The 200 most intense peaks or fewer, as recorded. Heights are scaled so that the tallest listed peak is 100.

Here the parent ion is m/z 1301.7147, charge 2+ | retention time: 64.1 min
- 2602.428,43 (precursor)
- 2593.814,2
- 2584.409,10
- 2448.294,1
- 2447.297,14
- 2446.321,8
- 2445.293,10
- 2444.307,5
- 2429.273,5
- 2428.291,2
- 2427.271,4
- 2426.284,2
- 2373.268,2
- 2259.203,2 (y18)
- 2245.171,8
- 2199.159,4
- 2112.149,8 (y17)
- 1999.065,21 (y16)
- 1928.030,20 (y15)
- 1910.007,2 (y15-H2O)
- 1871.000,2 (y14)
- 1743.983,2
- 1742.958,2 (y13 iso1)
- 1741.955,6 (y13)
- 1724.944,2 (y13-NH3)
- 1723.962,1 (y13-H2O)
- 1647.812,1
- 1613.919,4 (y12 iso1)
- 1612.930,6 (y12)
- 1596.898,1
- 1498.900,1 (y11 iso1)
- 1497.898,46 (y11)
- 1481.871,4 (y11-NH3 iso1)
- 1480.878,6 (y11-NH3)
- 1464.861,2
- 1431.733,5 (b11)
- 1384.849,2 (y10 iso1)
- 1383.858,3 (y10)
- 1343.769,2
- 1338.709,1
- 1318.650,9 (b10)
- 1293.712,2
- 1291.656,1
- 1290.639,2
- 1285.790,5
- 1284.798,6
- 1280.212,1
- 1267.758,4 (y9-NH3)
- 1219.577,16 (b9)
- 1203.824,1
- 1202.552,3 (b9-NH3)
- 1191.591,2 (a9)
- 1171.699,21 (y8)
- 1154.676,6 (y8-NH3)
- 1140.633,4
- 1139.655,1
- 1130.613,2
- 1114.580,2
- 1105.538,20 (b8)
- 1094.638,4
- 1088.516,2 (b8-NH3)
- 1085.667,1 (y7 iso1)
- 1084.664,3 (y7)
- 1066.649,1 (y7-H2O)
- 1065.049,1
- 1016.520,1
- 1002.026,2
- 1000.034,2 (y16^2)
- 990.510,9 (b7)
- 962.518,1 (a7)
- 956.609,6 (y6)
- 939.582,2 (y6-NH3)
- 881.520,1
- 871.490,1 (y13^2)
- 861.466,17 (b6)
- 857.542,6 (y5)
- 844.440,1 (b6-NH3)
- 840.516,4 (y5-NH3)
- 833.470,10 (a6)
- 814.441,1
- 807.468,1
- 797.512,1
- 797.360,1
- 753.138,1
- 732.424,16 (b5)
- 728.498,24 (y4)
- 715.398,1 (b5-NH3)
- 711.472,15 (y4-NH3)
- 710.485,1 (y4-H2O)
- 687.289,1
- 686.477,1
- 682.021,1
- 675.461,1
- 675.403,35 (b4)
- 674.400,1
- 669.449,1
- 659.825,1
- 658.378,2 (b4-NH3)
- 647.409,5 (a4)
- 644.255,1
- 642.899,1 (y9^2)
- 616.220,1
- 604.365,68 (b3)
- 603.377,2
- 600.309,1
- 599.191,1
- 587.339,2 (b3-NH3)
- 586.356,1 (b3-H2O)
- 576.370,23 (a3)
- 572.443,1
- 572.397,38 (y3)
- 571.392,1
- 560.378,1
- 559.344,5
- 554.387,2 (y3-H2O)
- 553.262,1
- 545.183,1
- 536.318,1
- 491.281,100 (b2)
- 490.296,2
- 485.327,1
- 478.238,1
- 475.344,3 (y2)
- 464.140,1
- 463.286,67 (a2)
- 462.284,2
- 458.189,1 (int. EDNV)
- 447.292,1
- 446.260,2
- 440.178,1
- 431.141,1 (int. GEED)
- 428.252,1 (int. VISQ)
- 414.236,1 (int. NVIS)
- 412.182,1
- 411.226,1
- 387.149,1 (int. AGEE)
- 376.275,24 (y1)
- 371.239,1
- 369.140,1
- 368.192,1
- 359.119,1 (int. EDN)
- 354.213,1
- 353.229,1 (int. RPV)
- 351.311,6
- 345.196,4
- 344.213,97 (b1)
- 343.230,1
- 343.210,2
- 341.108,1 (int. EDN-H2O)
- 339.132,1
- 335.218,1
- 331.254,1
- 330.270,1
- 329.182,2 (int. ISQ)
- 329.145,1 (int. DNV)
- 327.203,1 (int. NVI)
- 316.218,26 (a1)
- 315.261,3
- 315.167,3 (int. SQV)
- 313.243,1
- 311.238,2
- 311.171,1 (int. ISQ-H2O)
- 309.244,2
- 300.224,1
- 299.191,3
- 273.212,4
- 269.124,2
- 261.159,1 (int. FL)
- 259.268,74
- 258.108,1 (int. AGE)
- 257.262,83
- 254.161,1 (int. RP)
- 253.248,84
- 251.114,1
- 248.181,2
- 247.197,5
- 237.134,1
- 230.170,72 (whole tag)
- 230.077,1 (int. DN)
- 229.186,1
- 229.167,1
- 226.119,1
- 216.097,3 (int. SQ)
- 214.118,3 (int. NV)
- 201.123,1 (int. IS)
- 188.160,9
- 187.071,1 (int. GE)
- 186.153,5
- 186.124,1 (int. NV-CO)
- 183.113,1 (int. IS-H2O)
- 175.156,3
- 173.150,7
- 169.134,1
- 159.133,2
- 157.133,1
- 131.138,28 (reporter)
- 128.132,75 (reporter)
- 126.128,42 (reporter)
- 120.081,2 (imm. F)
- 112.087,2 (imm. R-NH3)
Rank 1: [TMT6plex]-NFLAGEEDNVISQVERPVK[TMT6plex], very high
Mods: a TMT 6/10/11-plex tag on the N-terminus and a TMT 6/10/11-plex tag on K19
Calculated mass: 2601.4168 Da
Precursor error: -0.8 ppm
Explained intensity: 70%
Bonds covered: 18 of 18
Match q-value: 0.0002
Order not shown by the fragments: none

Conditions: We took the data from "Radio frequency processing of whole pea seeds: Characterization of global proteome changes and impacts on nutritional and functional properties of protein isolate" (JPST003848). The sample was prepared from Lathyrus oleraceus subsp. oleraceus. Sample details: material: seed protein isolate. Proteolysis: trypsin. For these measurements the instrument was Q Exactive.